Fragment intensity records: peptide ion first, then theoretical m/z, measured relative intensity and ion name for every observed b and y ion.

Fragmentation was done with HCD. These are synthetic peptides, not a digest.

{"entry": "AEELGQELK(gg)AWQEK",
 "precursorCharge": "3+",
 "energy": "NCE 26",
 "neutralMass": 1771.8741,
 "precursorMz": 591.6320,
 "mz_values": [147.113,201.087,276.155,330.130,404.214,443.214,452.238,508.780,556.783,573.301,590.293,637.330,661.330,665.841,722.383,757.336,786.904,851.426,870.420,903.468,1016.552,1145.595],
 "intensity_values": [14,75,14,31,16,7,18,10,4,9,31,6,57,78,63,17,100,13,8,33,17,16],
 "ann": ["y1","b2","y2","b3","y3","b4","y6^2+","y7^2+","b9^2+","y8^2+","y4","y9^2+","y5","y10^2+","y11^2+","b7","y12^2+","y13^2+","b8","y6","y7","y8"]}

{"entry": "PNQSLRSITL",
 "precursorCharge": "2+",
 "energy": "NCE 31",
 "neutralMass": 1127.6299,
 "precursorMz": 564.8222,
 "mz_values": [132.102,212.103,233.150,340.162,348.693,392.209,448.751,499.275,589.367,702.451,783.411,789.483,896.495,917.541,997.543,1031.584],
 "intensity_values": [17,59,42,16,4,22,11,22,13,21,14,72,25,90,11,100],
 "ann": ["y1","b2","y2","b3","b6^2+","b7^2+","b8^2+","b9^2+","y5","y6","b7","y7","b8","y8","b9","y9"]}

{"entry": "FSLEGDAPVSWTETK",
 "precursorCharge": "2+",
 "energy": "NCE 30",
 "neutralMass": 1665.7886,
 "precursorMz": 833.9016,
 "mz_values": [147.113,235.108,248.160,348.192,377.203,477.234,478.251,664.330,751.362,947.483,1018.520,1133.547,1190.569,1319.611,1432.695],
 "intensity_values": [10,23,13,4,5,6,27,11,29,100,38,17,58,32,8],
 "ann": ["y1","b2","y2","b3","y3","b4","y4","y5","y6","y8","y9","y10","y11","y12","y13"]}

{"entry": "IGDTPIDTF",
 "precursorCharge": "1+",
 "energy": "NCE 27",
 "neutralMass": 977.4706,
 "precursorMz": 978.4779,
 "mz_values": [387.187,484.240,592.298,597.324,693.345,712.351,813.399],
 "intensity_values": [15,12,100,21,15,23,16],
 "ann": ["b4","b5","y5","b6","y6","b7","b8"]}

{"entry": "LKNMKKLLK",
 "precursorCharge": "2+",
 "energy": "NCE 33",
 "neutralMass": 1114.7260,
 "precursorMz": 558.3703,
 "mz_values": [147.113,242.186,260.197,356.229,373.281,437.781,485.318,487.270,501.376,501.828,615.365,629.471,743.460,760.511,856.544,874.554,969.628,1002.649],
 "intensity_values": [73,36,50,17,8,20,20,5,17,61,30,14,10,22,27,100,21,9],
 "ann": ["y1","b2","y2","b3","y3","y7^2+","b8^2+","b4","y4","y8^2+","b5","y5","b6","y6","b7","y7","b8","y8"]}

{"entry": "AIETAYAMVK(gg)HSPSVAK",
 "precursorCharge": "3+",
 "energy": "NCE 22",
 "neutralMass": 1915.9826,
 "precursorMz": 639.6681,
 "mz_values": [147.113,185.128,314.171,415.219,486.256,501.303,533.804,588.335,599.324,634.843,649.319,716.374,725.394,751.893,802.417,866.938],
 "intensity_values": [2,19,6,3,2,2,2,1,4,8,1,23,2,17,39,100],
 "ann": ["y1","b2","b3","b4","b5","y5","y9^2+","y6","y10^2+","y11^2+","b6","y12^2+","y7","y13^2+","y14^2+","y15^2+"]}

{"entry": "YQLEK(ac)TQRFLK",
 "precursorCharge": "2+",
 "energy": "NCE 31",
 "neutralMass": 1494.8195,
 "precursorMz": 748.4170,
 "mz_values": [147.113,260.197,292.129,405.213,407.265,481.793,534.256,545.288,546.314,563.366,602.856,618.822,666.885,675.364,691.425,704.361,792.473,962.578,1089.569,1091.621,1204.705,1236.637,1332.763,1349.721],
 "intensity_values": [20,9,86,14,7,6,5,16,8,12,41,7,18,4,13,4,36,42,9,55,100,11,4,14],
 "ann": ["y1","y2","b2","b3","y3","y7^2+","b4","b8^2+","y8^2+","y4","y9^2+","b9^2+","y10^2+","b10^2+","y5","b5","y6","y7","b8","y8","y9","b9","y10","b10"]}

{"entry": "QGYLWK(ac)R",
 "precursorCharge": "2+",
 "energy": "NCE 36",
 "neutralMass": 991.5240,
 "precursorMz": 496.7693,
 "mz_values": [175.119,186.087,345.224,349.151,531.304,644.388,807.451,864.473],
 "intensity_values": [41,8,42,11,100,51,31,21],
 "ann": ["y1","b2","y2","b3","y3","y4","y5","y6"]}

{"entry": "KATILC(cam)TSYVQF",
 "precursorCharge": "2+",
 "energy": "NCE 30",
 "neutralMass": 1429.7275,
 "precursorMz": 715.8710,
 "mz_values": [166.086,200.139,294.145,301.187,344.197,393.213,414.271,438.236,519.768,527.355,569.302,633.332,687.386,788.433,875.466,1038.529,1137.597,1265.656],
 "intensity_values": [35,5,58,5,5,7,17,4,4,23,2,3,15,14,45,100,79,7],
 "ann": ["y1","b2","y2","b3","b6^2+","y3","b4","b8^2+","b9^2+","b5","b10^2+","b11^2+","b6","b7","b8","b9","b10","b11"]}